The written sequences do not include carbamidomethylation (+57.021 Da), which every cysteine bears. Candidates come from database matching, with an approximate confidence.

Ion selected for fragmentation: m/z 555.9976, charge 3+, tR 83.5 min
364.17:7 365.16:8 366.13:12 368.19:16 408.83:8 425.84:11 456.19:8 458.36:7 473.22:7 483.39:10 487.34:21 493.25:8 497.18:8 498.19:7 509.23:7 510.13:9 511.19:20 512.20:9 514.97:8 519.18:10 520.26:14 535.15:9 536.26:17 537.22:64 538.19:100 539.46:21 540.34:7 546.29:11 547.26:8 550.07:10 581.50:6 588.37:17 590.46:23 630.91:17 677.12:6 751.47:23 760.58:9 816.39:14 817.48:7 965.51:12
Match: VPVPTGSIVDLTVQLK
Probability: 0.90
Alternative assignments: -
Elemental formula: C76H132N18O23
Precursor mass error: -0.2 ppm
Matched intensity: 33%
Bonds covered: 7 of 15
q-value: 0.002
From protein: Glyceraldehyde-3-phosphate dehydrogenase (gap, P46795)
Residues: 235-250
Observed mass: 1664.971 Da
Order not fixed by the main ion series: V1-S7, V13-L15
Peaks accounted for: 487.34 y4; 588.37 y5; 816.39 y7; 408.83 y7 2+; 458.36 y8 2+; 514.97 y9 2+; 751.47 b8; 425.84 b9 2+; 965.51 b10; 483.39 b10 2+; 590.46 b12 2+; 760.58 b15 2+; 581.50 b12-H2O 2+; 630.91 b13-H2O 2+; 817.48 y7 isotope

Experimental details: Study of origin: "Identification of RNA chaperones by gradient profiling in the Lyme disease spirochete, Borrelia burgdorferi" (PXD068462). The sample analysed here came from Borreliella burgdorferi. Sample details: run type: fraction series; strain: B31-5A4; material: cell lysate; medium: BSK-II medium; extract: glycerol gradient 10-40% fraction; fraction: fraction 3. Proteins were proteolysed with trypsin. Recorded with CID fragmentation (instrument: LTQ Orbitrap Velos). Fragments were measured at unit resolution, so match them within 0.5 m/z.